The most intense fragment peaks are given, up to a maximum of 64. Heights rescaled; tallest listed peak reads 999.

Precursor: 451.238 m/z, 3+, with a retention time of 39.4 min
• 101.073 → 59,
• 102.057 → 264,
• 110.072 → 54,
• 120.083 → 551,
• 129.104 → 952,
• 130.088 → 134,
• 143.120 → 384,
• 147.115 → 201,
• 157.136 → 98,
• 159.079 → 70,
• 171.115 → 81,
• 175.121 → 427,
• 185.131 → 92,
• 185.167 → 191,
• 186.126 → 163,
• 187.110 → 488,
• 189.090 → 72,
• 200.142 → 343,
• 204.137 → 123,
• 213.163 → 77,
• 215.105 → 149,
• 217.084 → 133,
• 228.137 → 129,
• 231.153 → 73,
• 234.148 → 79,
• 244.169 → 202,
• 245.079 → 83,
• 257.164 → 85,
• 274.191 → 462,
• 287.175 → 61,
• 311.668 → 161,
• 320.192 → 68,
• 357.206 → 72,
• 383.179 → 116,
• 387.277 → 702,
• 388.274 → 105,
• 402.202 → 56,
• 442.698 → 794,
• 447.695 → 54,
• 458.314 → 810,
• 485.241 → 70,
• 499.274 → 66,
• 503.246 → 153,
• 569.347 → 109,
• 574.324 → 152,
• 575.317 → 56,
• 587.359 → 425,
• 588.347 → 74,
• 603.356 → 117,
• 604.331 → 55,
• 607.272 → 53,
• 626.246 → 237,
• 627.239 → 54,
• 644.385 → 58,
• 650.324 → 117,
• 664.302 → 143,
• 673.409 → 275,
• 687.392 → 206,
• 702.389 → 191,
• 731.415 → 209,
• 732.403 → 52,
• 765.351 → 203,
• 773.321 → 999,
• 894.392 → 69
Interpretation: TGKTDFDEALVR 99%
Molecular formula: C58H94N16O21 | Calculated monoisotopic mass: 1350.6779 Da | Matched intensity: 36% | Cleavages seen: 8 of 11 | Order not fixed by the main ion series: T1-G2, T4-F6
Fragment annotation: y1 (175.12), y2 (274.19), y3 (387.28), y4 (458.31), y5 (587.36), y6 (702.39), b2 (159.08), b3 (287.18), b6 (650.32), b7 (765.35), b7²⁺ (383.18), b8 (894.39), y2-NH3 (257.16), y5-H2O (569.35), b5-H2O (485.24), int. GKTD (402.20), immonium E (102.06), immonium F (120.08)

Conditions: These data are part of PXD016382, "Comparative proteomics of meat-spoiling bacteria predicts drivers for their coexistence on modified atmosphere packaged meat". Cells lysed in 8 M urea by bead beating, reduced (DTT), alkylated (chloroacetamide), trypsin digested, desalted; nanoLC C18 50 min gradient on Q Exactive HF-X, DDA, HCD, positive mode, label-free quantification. Sample conditions: material: bacterial cells; medium: meat simulation medium; time: exponential growth phase. The proteins underwent trypsin digestion. How were the spectra acquired? On Q Exactive HF-X, using HCD.